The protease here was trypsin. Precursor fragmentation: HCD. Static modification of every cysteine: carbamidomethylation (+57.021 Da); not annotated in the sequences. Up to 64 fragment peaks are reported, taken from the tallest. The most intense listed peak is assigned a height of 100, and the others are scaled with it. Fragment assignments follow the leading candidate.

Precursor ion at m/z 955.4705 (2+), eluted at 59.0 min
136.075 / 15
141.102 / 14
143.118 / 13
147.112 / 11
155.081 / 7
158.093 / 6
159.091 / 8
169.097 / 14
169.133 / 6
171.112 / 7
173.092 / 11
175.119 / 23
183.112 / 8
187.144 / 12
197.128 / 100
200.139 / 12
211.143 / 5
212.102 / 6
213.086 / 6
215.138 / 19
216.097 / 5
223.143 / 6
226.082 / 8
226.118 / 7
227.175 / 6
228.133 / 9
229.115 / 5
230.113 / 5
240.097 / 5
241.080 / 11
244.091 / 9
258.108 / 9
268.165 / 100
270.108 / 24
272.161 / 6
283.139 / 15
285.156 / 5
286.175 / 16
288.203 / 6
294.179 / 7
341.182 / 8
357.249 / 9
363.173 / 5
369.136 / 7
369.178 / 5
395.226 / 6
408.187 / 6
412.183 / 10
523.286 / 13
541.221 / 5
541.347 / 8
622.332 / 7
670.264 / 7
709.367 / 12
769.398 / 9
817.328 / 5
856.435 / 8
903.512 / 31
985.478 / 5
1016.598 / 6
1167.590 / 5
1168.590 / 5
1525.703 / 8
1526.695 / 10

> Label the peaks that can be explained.
147.11 y1, 294.18 y2, 395.23 y3, 523.29 y5, 709.37 y6, 856.44 y7, 985.48 y8, 1525.70 y13, 215.14 b2, 286.18 b3, 197.13 b2-H2O, 268.17 b3-H2O, 187.14 a2, 141.10 int(PA-CO), 143.12 int(AV-CO), 155.08 int(TA-H2O), 169.10 int(PA), 171.11 int(AV), 173.09 int(TA), 212.10 int(GAT-H2O), 216.10 int(NE-CO), 226.08 int(NE-H2O), 230.11 int(GAT), 244.09 int(NE), 272.16 int(TAV), 283.14 int(PAN), 412.18 int(PANE), 541.22 int(PANEE), 670.26 int(PANEEE), 159.09 W immonium, 1526.70 y13 13C

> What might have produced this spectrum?
1. ITAVPANEEEFWGATFK - 0.99

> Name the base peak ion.
What appears at m/z 268.165 is b3-H2O, namely the first 3 residues (ITA), charge 1+ after loss of water.

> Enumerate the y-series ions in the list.
y1, y2, y3, y5, y6, y7, y8 and y13.